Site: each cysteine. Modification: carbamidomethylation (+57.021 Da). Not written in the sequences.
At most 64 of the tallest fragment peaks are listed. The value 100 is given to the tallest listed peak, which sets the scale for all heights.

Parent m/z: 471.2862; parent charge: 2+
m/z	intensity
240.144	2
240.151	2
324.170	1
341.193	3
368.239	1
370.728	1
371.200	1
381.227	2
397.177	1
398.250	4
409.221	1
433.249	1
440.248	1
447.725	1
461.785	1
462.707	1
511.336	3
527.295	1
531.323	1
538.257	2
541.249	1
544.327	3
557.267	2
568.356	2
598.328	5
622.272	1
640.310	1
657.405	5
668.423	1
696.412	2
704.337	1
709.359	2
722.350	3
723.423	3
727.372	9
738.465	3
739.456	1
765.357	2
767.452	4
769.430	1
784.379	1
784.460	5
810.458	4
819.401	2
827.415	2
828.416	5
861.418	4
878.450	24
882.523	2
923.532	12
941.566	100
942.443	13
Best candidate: RQLLGQAR
Chance of being right: 90%
Mods: none | Theoretical neutral mass: 940.5566 Da | Error: +1.3 ppm | Cleavages seen: 6 of 7 | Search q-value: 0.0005 | Protein: 6,7-dimethyl-8-ribityllumazine synthase 2 (ribH2, Q9A8J4) | Organism: Caulobacter vibrioides | Stretches of unproven order: R1-Q2
Peak assignments: 381.227: b3-NH3 | 398.250: b3 | 511.336: b4 | 527.295: y5-NH3 | 544.327: y5 | 568.356: b5 | 657.405: y6 | 668.423: a6 | 696.412: b6 | 739.456: a7 | 767.452: b7 | 941.566: parent

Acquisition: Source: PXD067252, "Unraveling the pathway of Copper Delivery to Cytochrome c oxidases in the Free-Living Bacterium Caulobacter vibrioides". Sample species: Caulobacter vibrioides NA1000. Sample details: strain: NA1000; material: whole cells. Proteolytic enzyme: trypsin. The instrument was timsTOF Pro.